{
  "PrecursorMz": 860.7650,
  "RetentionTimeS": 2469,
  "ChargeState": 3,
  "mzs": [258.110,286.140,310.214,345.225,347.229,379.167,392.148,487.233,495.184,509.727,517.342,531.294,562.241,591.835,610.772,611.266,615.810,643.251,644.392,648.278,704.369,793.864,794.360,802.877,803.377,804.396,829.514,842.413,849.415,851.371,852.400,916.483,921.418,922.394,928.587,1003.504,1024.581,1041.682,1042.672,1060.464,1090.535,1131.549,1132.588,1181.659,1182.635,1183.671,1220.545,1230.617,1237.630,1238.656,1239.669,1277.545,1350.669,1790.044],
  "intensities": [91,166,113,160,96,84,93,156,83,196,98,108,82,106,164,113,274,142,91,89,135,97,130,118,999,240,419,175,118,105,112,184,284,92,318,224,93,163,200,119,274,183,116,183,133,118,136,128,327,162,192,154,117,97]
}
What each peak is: y3 347.229, y7 803.377, y8 916.483, y9 1003.504, y10 1090.535, y12 1350.669, b8 921.418, b10 1131.549, b11 1230.617, y11-NH3 1220.545, a3 379.167, int(PIV) 310.214
Peptide: NEYGTQDIPIVLFSSLPDDELSK
Certainty: 90%
Other contenders: none in contention
PTMs: none | Chemical formula: C115H178N26O41 | Precursor error: +3.4 ppm | Cleavages seen: 8 of 22 | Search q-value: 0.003 | Source protein: Response regulator (MXAN_5688, Q1D0J7) | Position in protein: 72-94 | Taxon: Myxococcus xanthus

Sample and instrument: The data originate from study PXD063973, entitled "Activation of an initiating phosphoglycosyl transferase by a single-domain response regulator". The sample is from Myxococcus xanthus DK 1622. Sample details: strain: DK1622 background; material: cells. Proteins were digested with trypsin. Note that the data were acquired on Orbitrap Exploris 480 with HCD fragmentation.